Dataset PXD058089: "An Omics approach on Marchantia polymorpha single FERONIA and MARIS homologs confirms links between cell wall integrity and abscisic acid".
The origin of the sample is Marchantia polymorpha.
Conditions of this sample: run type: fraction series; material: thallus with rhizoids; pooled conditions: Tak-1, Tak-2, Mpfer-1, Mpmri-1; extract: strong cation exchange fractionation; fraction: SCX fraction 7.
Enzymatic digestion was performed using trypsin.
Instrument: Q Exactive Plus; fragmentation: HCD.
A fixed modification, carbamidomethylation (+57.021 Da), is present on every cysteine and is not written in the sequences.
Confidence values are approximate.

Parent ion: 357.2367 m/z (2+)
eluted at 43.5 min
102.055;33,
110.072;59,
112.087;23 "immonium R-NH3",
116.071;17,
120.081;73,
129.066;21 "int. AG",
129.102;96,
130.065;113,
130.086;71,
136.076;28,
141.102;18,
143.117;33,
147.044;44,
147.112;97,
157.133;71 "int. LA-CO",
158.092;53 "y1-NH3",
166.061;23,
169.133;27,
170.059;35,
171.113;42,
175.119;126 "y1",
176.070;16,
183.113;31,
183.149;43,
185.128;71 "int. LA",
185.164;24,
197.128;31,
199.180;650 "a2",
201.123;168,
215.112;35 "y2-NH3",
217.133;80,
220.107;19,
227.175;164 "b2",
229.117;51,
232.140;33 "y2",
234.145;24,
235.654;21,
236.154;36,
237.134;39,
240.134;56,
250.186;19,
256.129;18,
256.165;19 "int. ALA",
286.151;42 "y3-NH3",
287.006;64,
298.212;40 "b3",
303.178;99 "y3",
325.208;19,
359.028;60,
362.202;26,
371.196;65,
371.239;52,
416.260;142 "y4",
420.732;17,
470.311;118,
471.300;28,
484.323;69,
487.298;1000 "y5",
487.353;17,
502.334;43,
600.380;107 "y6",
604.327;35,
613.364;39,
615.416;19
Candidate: LLALAGR
Match confidence: 65%
Alternative assignments: LIALAGR (15%); ILALAGR (15%)
The I/L forms fit the peaks equally well.
Measured neutral mass: 712.459 Da